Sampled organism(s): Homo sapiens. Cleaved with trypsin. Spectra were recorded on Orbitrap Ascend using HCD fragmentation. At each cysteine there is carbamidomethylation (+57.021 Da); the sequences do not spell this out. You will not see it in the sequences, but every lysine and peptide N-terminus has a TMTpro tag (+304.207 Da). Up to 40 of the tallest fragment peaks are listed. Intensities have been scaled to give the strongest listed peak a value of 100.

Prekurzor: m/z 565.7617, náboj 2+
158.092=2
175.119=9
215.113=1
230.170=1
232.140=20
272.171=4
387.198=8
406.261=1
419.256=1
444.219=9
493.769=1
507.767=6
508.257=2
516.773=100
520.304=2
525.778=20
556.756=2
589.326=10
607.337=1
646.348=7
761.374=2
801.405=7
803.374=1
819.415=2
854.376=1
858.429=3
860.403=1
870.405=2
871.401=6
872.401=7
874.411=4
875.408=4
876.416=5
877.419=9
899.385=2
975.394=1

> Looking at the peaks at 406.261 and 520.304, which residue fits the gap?
The gap amounts to 114.043; the matching residue is asparagine (N) at residue mass 114.043.

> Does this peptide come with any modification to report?
Reportable modification: yes; phosphorylation on S3.

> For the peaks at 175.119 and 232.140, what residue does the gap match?
Taking the difference yields 57.021, in agreement with glycine (G), residue mass 57.021.

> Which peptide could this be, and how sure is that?
1. TNS[+79.9663]PDGR: 0.99

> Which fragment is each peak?
y1-NH3 = 158.092; y1 = 175.119; y2-NH3 = 215.113; y2 = 232.140; b1 = 406.261; y4 = 444.219; precursor-H3PO4^2 = 516.773; b2 = 520.304; precursor-H2O^2 = 556.756; b3-H3PO4 = 589.326; b5-H3PO4 = 801.405; b6-H3PO4 = 858.429; b5 = 899.385